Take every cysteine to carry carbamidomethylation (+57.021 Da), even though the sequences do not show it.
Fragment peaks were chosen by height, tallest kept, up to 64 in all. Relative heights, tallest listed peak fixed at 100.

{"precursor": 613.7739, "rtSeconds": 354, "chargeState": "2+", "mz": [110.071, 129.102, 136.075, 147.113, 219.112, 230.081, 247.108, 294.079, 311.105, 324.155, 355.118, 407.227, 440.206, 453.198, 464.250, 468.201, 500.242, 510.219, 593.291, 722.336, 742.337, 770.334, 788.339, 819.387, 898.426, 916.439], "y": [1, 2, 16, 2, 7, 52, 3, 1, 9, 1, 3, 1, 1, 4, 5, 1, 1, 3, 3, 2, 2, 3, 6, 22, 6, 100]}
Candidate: YM(+15.99)PPEEGPYK
Probability: 0.99
Molecular formula: C56H79N11O18S
Bonds covered: 7 of 9
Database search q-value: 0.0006
Precursor neutral mass: 1225.533 Da
Order taken from the database: Y1-M2, P8-Y9
Interpreted peaks: {"147.113": "y(1)", "407.227": "y(3)", "464.250": "y(4)", "593.291": "y(5)", "722.336": "y(6)", "819.387": "y(7)", "916.439": "y(8)", "311.105": "b(2)", "129.102": "y(1)-H2O", "898.426": "y(8)-H2O", "247.108": "b(2)-CH4SO", "324.155": "internal-PPE", "453.198": "internal-PPEE", "510.219": "internal-PPEEG", "136.075": "Y immonium"}

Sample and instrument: Protease for the digest: trypsin. Instrument | Orbitrap Fusion Lumos.